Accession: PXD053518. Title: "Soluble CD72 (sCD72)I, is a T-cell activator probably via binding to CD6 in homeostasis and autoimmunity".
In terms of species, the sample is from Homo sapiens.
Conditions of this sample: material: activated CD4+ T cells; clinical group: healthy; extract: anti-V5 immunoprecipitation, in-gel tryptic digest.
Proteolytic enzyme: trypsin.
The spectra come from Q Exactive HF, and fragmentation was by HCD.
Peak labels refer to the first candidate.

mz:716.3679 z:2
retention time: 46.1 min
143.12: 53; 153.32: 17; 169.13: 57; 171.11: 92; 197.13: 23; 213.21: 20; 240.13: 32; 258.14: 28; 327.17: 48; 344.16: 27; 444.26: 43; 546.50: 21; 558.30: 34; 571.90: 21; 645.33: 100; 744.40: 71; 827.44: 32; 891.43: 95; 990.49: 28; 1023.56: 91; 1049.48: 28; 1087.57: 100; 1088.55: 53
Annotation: y4 (444.26) | y5 (558.30) | y6 (645.33) | y7 (744.40) | y8 (891.43) | y9 (990.49) | y10 (1087.57) | b2 (171.11) | b3 (258.14) | y8-64 (827.44) | y10-64 (1023.56) | b3-18 (240.13) | b4-18 (327.17) | a2 (143.12) | internal PV-28 (169.13) | internal PV (197.13) | internal PVM[Oxidation] (344.16)
Plausible peptides: {"VASSPVM[Oxidation]VSNPATR": 0.99}
Formula: C59H102N18O21S
Monoisotopic mass: 1430.7188 Da
Precursor mass error: +1.7 ppm
Share of listed intensity explained: 86%
Cleavages seen: 9 of 13
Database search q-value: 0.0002
From protein: Host cell factor 1 (HCFC1, P51610)
Position in protein: 595-608
Organism: Homo sapiens
Observed mass: 1430.721 Da
Order not fixed by the main ion series: V1-A2, P11-R14